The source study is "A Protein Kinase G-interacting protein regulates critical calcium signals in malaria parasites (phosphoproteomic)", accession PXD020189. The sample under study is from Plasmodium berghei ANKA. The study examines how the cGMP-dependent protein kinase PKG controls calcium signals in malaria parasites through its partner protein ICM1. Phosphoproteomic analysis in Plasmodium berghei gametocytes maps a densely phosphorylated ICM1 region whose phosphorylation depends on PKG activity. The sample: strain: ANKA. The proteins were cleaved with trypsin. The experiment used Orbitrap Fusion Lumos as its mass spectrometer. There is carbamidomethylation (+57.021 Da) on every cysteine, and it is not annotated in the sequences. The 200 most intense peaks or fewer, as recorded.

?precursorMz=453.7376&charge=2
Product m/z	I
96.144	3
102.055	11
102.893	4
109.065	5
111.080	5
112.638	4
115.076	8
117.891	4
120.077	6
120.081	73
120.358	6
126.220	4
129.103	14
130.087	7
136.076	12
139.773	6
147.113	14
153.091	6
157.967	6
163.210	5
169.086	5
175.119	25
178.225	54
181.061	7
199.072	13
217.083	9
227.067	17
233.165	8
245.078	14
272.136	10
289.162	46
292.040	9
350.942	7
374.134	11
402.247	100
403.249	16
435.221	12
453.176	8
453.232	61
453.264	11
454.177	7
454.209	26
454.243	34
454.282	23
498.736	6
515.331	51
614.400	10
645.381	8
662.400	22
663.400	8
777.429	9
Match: EDFLINR
Confidence in the match: 0.99
Calculated mass: 905.4607 Da | Precursor mass error: -0.0 ppm | Share of listed intensity explained: 50% | From protein: Glideosome-associated connector (PBANKA_1137800, A0A509APX7) | Location: 1821-1827 | Order not fixed by the main ion series: none
Assigned peaks: 175.119 [y1], 289.162 [y2], 402.247 [y3], 515.331 [y4], 662.400 [y5], 777.429 [y6], 245.078 [b2], 272.136 [y2-NH3], 227.067 [b2-H2O], 374.134 [b3-H2O], 102.055 [a1], 217.083 [a2], 120.081 [imm(F)], 403.249 [y3 isotope], 663.400 [y5 isotope]